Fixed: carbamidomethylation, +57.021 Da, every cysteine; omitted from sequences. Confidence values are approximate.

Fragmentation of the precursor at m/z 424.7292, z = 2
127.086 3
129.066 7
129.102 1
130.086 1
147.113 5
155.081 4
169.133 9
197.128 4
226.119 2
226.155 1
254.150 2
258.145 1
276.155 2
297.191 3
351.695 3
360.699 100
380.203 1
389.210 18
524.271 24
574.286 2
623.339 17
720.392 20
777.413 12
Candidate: AGPVTFEK
Confidence in the match: 99%
Cleavages seen: 6 of 7; From protein: Pre-mRNA-processing protein 45 (prp45, Q09882); Species: Schizosaccharomyces pombe; Stretches of unproven order: T5-F6
Explained peaks: 147.113 [y1], 276.155 [y2], 524.271 [y4], 623.339 [y5], 720.392 [y6], 360.699 [y6^2+], 777.413 [y7], 389.210 [y7^2+], 129.066 [b2], 226.119 [b3], 129.102 [y1-H2O], 130.086 [y1-NH3], 258.145 [y2-H2O], 351.695 [y6-H2O^2+], 380.203 [y7-H2O^2+], 127.086 [int GP-CO], 155.081 [int GP], 169.133 [int PV-CO], 197.128 [int PV], 254.150 [int GPV], 574.286 [int PVTFE]

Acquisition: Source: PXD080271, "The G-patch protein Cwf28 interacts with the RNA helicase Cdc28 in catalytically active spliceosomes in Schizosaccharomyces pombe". Source species: Schizosaccharomyces pombe. Recorded for this sample: strain: h- cwf28-TAP::KanMX4; genotype: Cwf28 C-terminally TAP-tagged; material: tandem affinity purification eluate from cells; treatment: bait: Cwf28-TAP; medium: YE + 5S, 32 °C; extract: tandem affinity purification, tryptic digest. Protease: trypsin. Note that the data were acquired on LTQ Orbitrap Elite with HCD fragmentation.